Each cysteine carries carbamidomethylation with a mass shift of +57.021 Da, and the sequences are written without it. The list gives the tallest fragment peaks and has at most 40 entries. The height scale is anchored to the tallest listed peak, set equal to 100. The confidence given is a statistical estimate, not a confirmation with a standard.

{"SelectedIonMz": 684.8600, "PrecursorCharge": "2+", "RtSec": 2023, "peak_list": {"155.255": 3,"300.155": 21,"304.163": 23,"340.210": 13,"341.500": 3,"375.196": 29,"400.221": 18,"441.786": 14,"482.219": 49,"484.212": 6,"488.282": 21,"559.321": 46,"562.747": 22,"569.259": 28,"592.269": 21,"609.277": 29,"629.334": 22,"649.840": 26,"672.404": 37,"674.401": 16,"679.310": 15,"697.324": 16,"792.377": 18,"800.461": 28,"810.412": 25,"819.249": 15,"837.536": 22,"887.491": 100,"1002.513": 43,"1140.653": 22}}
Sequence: (pyro)-QAALDSGALAIAER [99%]
Modified residues: cyclisation to pyroglutamate on the N-terminus
Formula: C58H97N17O21
Mass error: +0.7 ppm
Intensity explained: 70%
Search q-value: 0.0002
Measured neutral mass: 1367.705 Da
Explained peaks: y2+ (304.163), y3+ (375.196), y4+ (488.282), y5+ (559.321), y6+ (672.404), y8+ (800.461), y9+ (887.491), y10+ (1002.513), y13++ (629.334), b5+ (482.219), b6+ (569.259), b8+ (697.324), b9+ (810.412), b8-H2O+ (679.310), b9-H2O+ (792.377), internal ALD (300.155)

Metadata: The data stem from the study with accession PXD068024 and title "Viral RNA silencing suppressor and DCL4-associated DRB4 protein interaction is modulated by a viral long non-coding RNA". Origin (species): Nicotiana benthamiana. Conditions of this sample: material: leaf; treatment: TurboID-EYFP-p14 (bait); extract: streptavidin enrichment of biotinylated proteins; dose: 200 µM biotin; time: 40 h post-infiltration plus 6 h biotin; method: timsTOF Pro 2, DDA. Protein digestion was performed with trypsin.